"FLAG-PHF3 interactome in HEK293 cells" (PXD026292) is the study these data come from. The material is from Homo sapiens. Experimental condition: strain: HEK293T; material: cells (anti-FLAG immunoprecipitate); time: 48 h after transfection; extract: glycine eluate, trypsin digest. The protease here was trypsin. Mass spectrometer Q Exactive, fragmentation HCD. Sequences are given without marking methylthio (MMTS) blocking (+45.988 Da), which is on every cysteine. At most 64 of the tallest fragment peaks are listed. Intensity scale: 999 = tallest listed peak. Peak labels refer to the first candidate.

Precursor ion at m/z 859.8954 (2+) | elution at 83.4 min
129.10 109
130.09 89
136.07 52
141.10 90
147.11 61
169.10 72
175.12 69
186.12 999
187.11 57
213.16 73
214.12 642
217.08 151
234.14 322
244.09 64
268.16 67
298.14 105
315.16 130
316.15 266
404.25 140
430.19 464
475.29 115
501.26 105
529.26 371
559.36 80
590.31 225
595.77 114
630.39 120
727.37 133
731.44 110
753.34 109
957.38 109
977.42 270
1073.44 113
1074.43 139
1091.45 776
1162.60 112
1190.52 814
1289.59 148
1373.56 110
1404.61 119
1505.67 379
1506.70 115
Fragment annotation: 147.11 = y1+ +K, 234.14 = y2+ +S, 404.25 = y4+ +GI, 475.29 = y5+ +A, 590.31 = y6+ +D, 727.37 = y7+ +H, 977.42 = y9+ +TC, 1091.45 = y10+ +N, 1190.52 = y11+ +V, 595.77 = y11++, 1289.59 = y12+ +V, 1404.61 = y13+ +D, 1505.67 = y14+ +T, 753.34 = y14++, 214.12 = b2+ +NV, 315.16 = b3+ +T, 430.19 = b4+ +D, 529.26 = b5+ +V, 129.10 = y1-H2O+, 130.09 = y1-NH3+, 1073.44 = y10-H2O+, 1074.43 = y10-NH3+, 298.14 = b3-NH3+, 186.12 = a2+, 217.08 = int TD, 244.09 = int DAG, 316.15 = int VTD
Best match: NVTDVVNTCHDAGISK, almost certain, 99%
Formula: C69H115N21O26S2
Theoretical neutral mass: 1717.7764 Da
Precursor mass error: -0.1 ppm
Backbone bonds with an ion: 12 of 15
Source protein: RNA-splicing ligase RtcB homolog (RTCB, Q9Y3I0)
Taxon: Homo sapiens
Stretches of unproven order: N1-V2, T8-C9, G13-I14